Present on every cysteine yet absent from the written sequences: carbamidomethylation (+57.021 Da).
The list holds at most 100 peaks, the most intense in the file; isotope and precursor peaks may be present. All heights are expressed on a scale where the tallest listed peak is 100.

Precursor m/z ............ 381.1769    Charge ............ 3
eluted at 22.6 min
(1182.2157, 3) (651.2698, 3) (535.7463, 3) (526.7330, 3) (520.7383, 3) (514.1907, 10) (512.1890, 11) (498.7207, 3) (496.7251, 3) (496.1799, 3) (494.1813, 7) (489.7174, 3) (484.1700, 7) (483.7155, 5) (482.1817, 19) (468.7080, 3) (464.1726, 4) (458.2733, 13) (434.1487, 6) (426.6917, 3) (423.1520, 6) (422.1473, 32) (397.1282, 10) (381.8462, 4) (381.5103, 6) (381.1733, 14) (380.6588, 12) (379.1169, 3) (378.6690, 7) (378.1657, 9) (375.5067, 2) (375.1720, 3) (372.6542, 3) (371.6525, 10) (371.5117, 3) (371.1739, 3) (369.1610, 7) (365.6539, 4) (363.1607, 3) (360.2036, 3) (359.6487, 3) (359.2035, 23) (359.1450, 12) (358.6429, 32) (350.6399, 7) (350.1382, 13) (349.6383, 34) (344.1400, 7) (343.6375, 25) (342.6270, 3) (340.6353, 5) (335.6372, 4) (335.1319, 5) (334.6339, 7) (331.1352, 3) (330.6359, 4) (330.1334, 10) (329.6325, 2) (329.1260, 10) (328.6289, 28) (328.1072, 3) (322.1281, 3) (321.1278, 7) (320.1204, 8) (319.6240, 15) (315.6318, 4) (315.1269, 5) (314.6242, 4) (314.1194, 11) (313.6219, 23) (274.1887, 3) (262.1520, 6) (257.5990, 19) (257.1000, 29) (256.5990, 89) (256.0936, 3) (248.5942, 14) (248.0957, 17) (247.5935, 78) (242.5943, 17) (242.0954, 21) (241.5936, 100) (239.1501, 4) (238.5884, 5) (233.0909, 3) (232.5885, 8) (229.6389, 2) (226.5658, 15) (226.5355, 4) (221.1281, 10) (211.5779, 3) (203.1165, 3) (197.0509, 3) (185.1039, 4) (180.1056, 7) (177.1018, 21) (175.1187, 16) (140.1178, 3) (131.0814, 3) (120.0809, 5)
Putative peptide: SSSYSSSPSPR - 0.65
Peak annotations: 175.12: y1; 180.11: y3 2+; 359.20: y3; 360.20: y3 isotope; 375.17: prec-H2O 3+; 375.51: prec-H2O 3+ isotope; 381.17: prec 3+; 381.51: prec 3+ isotope; 381.85: prec 3+ 2nd isotope; 494.18: b5-H2O; 512.19: b5

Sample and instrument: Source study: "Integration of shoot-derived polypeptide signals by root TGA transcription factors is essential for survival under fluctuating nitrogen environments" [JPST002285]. Material from Arabidopsis thaliana was analysed. Peptides were generated by digestion with trypsin. The instrument in this experiment was Orbitrap Exploris 480; ions were fragmented by HCD.